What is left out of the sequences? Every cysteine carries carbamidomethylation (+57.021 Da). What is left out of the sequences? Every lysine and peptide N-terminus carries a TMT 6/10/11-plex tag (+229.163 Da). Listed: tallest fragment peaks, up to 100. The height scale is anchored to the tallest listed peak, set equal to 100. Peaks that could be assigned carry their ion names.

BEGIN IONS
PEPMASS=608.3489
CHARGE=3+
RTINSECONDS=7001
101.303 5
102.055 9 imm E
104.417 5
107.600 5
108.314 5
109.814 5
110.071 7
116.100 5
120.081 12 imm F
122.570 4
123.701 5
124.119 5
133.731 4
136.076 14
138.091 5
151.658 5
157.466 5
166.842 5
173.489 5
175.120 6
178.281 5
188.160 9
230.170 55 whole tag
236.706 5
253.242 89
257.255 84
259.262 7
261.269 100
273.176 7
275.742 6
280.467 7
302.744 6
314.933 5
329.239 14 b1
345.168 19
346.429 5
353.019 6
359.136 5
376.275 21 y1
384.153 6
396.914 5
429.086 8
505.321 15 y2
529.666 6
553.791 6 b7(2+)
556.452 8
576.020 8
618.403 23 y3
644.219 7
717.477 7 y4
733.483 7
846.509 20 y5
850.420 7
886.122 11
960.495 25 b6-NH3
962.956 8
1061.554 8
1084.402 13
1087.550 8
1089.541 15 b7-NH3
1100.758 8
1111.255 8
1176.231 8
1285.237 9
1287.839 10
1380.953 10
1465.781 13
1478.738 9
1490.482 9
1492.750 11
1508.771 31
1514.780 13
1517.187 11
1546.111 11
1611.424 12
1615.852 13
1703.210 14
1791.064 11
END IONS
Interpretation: VTFREDEVLEK (0.99)
PTMs: only the fixed ones; Elemental formula: C76[13C]8H137N17[15N]2O25; Theoretical neutral mass: 1822.0242 Da; Mass error: +0.4 ppm; Explained intensity: 22%; Bond coverage: 6 of 10; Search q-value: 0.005; Measured neutral mass: 1822.025 Da; Order not shown by the fragments: T2-D6

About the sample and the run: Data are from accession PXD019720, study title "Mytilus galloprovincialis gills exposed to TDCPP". Species of origin: Mytilus galloprovincialis. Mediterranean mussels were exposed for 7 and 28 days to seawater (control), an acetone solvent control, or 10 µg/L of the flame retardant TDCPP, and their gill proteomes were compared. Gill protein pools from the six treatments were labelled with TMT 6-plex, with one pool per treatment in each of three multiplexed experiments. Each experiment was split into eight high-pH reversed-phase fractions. The protein sample was treated with trypsin for digestion. The mass spectrometer was LTQ Orbitrap Elite.